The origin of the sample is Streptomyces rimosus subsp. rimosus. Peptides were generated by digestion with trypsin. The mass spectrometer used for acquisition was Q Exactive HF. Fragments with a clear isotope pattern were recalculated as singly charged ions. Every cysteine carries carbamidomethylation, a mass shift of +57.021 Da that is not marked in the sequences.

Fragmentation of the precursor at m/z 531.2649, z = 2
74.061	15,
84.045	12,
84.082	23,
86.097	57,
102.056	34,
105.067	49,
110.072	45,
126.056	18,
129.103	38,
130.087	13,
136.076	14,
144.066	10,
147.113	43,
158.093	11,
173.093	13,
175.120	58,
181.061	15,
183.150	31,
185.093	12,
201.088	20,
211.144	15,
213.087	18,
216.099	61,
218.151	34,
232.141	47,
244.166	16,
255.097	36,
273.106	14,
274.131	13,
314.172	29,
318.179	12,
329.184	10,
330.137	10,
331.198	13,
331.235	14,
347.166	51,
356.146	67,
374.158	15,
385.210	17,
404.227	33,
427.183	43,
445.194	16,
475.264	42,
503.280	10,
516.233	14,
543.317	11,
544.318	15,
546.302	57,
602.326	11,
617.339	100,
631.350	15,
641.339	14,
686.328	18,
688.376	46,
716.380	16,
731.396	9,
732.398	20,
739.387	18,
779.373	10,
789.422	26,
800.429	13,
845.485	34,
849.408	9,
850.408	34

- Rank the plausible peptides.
  [Acetyl]-TETAAAAGTAR, probability 0.99

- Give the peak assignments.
  74.061 is imm. T, 84.045 is imm. E-H2O, 102.056 is imm. E, 144.066 is b1, 158.093 is y1-NH3, 175.120 is y1, 255.097 is b2-H2O, 273.106 is b2, 356.146 is b3-H2O, 374.158 is b3, 404.227 is y4, 427.183 is b4-H2O, 445.194 is b4, 475.264 is y5, 516.233 is b5, 546.302 is y6, 617.339 is y7, 688.376 is y8, 789.422 is y9

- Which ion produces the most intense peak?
  At m/z 617.339: y7, corresponding to the last 7 residues (AAAGTAR), charge 1+.

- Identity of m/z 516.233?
  The peak at m/z 516.233 is the ion b5, which here means the first 5 residues (TETAA), charge 1+.

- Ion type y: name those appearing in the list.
  y1, y4, y5, y6, y7, y8 and y9.

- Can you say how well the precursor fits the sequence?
  By calculation the m/z is 531.2647, which means an error of +0.3 ppm.